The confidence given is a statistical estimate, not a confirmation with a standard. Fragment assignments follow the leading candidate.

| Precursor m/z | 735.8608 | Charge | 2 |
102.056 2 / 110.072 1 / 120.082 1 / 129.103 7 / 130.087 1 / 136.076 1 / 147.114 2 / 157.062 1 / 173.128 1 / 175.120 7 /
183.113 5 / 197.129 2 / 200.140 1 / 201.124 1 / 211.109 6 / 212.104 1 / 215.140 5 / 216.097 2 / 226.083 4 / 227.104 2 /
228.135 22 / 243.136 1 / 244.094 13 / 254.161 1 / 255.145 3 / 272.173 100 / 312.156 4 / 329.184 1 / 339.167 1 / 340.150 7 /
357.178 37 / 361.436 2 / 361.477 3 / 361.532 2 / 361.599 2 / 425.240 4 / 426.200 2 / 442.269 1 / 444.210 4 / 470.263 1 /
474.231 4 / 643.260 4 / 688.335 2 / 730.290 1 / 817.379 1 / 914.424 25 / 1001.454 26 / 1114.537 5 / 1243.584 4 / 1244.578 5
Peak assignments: 175.120 y1; 272.173 y2; 474.231 y4; 688.335 y6; 817.379 y7; 914.424 y8; 1001.454 y9; 1114.537 y10; 1243.584 y11; 228.135 b2; 357.178 b3; 470.263 b4; 254.161 y2-H2O; 255.145 y2-NH3; 211.109 b2-NH3; 339.167 b3-H2O; 340.150 b3-NH3; 200.140 a2; 329.184 a3; 442.269 a4; 173.128 internal IS-CO; 183.113 internal IS-H2O; 201.124 internal IS; 215.140 internal EI-CO; 216.097 internal NE-CO; 226.083 internal NE-H2O; 227.104 internal PE; 243.136 internal EI; 244.094 internal NE; 444.210 internal NEIS; 643.260 internal PEVDSD; 102.056 Imm-E; 1244.578 y11 M+1
Possible peptides:
  INEISPEVDSDPR, probability 99%
Calculated mass: 1469.6998 Da
Precursor error: +4.9 ppm
Intensity explained: 89%
Cleavages seen: 9 of 12
Protein: Multifunctional protein pyr1-3 (pyr1-3, P20054)
Location: 2187-2199
Organism: Dictyostelium discoideum
Neutral mass: 1469.707 Da

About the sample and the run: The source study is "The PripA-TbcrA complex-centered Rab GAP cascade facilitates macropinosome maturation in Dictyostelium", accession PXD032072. The sample derives from Dictyostelium discoideum. The digesting enzyme was trypsin. The instrument was Q Exactive, and the fragmentation method was HCD.